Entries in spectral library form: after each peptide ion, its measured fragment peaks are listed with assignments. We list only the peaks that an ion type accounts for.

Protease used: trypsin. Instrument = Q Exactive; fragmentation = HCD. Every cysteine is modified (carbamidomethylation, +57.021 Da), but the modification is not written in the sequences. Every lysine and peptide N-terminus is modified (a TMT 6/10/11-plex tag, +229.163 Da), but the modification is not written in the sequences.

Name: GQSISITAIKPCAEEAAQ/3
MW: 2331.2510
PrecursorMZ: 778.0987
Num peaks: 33
101.07 7 Imm-Q
147.08 45 y1+
201.09 10 y2-NH3+
218.12 16 y2+
230.10 6 PC-CO internal
230.17 100 intact tag
258.09 17 PC internal
287.19 4 b1+
329.13 12 PCA internal
415.25 11 b2+
458.18 13 PCAE internal
502.29 17 b3+
542.39 5 AIK internal
587.22 8 PCAEE internal
587.38 8 a4+
615.37 20 b4+
643.44 5 TAIK internal
658.26 5 PCAEEA internal
684.39 10 b5-H2O+
702.40 24 b5+
729.47 60 b10++
797.48 4 b6-H2O+
815.50 9 b6+
858.01 4 b12++
875.36 6 y8+
898.53 4 b7-H2O+
916.55 10 b7+
958.05 6 b14++
969.56 6 b8-H2O+
987.58 13 b8+
1022.57 16 b15++
1058.08 5 b16++
1100.67 12 b9+
How sure: 99%

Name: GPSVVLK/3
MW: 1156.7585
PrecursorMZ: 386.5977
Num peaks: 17
230.17 36 intact tag
259.20 2 a1+
287.19 25 b1+
359.25 4 y1-NH3+
376.28 100 y1+
384.25 4 b2+
427.29 2 y6-H2O++
443.29 37 a3+
453.27 27 b3-H2O+
471.28 77 b3+
489.36 93 y2+
542.36 73 a4+
552.34 10 b4-H2O+
570.35 67 b4+
588.43 15 y3+
641.43 2 a5+
669.42 8 b5+
How sure: 99%

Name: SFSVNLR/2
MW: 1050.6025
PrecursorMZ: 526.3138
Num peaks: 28
112.09 14 Imm-R-NH3
120.08 15 Imm-F
157.11 4 y1-H2O+
158.09 21 y1-NH3+
175.12 65 y1+
200.14 11 NL-CO internal
214.12 5 VN internal
228.14 7 NL internal
230.17 100 intact tag
271.18 10 y2-NH3+
288.21 10 y2+
301.15 4 SVN internal
317.21 17 b1+
385.22 12 y3-NH3+
402.25 6 y3+
436.28 8 a2+
464.28 23 b2+
501.32 4 y4+
517.31 6 precursor-H2O++
523.31 9 a3+
533.30 13 b3-H2O+
551.31 53 b3+
588.35 9 y5+
622.38 18 a4+
632.37 6 b4-H2O+
650.38 28 b4+
735.42 9 y6+
764.42 41 b5+
How sure: 99%

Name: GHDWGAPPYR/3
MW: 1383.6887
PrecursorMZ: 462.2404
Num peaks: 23
110.07 78 Imm-H
112.09 7 Imm-R-NH3
136.08 42 Imm-Y
158.09 21 y1-NH3+
159.09 79 Imm-W
175.12 76 y1+
212.63 35 b2++
230.17 100 intact tag
233.13 14 PY-CO internal
261.13 9 PY internal
266.65 8 y4++
270.15 23 b3++
287.19 20 b1+
382.69 7 b5-H2O++
391.70 42 b5++
396.26 12 a2+
418.21 13 y3-NH3+
424.25 20 b2+
435.24 27 y3+
515.27 19 y4-NH3+
532.29 53 y4+
539.28 58 b3+
660.35 30 y6+
How sure: 99%